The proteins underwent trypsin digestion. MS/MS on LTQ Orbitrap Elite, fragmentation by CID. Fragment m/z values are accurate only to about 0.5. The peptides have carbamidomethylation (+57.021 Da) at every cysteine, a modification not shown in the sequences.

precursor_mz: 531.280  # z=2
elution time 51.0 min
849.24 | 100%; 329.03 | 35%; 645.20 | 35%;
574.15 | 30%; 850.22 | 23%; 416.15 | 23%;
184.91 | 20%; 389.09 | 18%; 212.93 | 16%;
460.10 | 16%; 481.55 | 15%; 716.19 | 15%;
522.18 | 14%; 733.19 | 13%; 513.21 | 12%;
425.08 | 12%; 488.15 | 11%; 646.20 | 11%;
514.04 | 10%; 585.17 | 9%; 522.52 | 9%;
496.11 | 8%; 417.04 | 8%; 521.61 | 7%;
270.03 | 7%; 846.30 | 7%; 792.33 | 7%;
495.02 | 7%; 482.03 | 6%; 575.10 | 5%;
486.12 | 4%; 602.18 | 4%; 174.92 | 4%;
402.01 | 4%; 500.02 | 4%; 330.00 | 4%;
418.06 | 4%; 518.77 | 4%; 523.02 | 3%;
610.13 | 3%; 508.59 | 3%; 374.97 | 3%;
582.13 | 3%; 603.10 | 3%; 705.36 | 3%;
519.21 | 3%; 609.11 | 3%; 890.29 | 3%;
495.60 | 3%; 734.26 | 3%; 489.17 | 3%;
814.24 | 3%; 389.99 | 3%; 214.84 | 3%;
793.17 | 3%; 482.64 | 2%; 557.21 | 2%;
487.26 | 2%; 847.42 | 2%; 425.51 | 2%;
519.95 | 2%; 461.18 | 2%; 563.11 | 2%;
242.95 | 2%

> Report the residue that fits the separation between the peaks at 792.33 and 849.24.
A residue mass of 57.02, that of glycine (G), matches the observed gap of 56.91.

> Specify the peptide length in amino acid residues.
Residue count: 10.

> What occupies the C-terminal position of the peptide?
Residue: arginine (R).

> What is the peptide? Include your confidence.
VIGFANMPGR - almost certain

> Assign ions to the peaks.
174.92 [y_1], 184.91 [a_2], 212.93 [b_2], 270.03 [b_3], 329.03 [y_3], 389.09 [a_4], 425.08 [y_8++], 460.10 [y_4], 461.18 [y_4 isotope], 481.55 [y_9++], 488.15 [b_5], 489.17 [b_5 isotope], 522.18 [precursor-H2O++], 574.15 [y_5], 575.10 [y_5 isotope], 585.17 [b_6-NH3], 602.18 [b_6], 645.20 [y_6], 646.20 [y_6 isotope], 716.19 [b_7-NH3], 733.19 [b_7], 734.26 [b_7 isotope], 792.33 [y_7], 793.17 [y_7 isotope], 849.24 [y_8], 850.22 [y_8 isotope]

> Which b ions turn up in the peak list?
b2, b3, b5, b6 and b7.

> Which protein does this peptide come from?
proton-translocating NAD(P)(+) transhydrogenase (A4A59_06605, A0A154IRV2, Rhizobium leguminosarum), residues 312 to 321 (other genes whose proteins hold it: 15).

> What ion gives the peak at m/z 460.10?
At m/z 460.10 the ion is y_4, which denotes the last 4 residues (MPGR), charge 1+.

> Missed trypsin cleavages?
No missed cleavages.